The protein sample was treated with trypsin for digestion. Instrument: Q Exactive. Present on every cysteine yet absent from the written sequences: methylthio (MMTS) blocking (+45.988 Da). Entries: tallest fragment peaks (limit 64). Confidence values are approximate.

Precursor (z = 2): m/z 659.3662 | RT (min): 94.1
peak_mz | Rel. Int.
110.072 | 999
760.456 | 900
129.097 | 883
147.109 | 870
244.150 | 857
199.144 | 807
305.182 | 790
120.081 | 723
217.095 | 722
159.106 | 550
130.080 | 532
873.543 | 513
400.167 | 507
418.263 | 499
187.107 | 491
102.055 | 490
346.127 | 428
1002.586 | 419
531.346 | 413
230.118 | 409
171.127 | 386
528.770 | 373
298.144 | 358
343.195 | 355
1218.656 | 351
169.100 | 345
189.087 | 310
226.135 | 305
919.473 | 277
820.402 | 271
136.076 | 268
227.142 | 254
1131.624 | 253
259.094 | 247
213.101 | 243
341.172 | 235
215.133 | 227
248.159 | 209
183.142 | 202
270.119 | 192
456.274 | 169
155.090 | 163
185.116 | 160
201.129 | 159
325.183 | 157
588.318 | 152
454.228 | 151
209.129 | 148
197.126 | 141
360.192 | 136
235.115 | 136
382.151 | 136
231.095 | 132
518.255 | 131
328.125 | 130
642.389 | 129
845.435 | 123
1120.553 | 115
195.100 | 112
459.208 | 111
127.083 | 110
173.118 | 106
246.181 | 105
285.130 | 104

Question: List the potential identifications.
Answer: VSEELTQLIGTK
Certainty: near certain

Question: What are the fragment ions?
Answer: 102.055 -> imm(E); 169.100 -> b2-H2O+; 187.107 -> b2+; 248.159 -> y2+; 298.144 -> b3-H2O+; 305.182 -> y3+; 343.195 -> int LTQ; 346.127 -> int SEE; 418.263 -> y4+; 459.208 -> int SEEL; 531.346 -> y5+; 642.389 -> y6-NH3+; 760.456 -> y7+; 873.543 -> y8+; 1002.586 -> y9+; 1131.624 -> y10+; 1218.656 -> y11+

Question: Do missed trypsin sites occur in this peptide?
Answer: No.

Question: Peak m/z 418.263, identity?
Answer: Peak m/z 418.263 -> y4+: the last 4 residues (IGTK), charge 1+.

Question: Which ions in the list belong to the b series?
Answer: b2.

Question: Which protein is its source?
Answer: Fumarate hydratase class II (fumC, O69294), residues 245 to 256.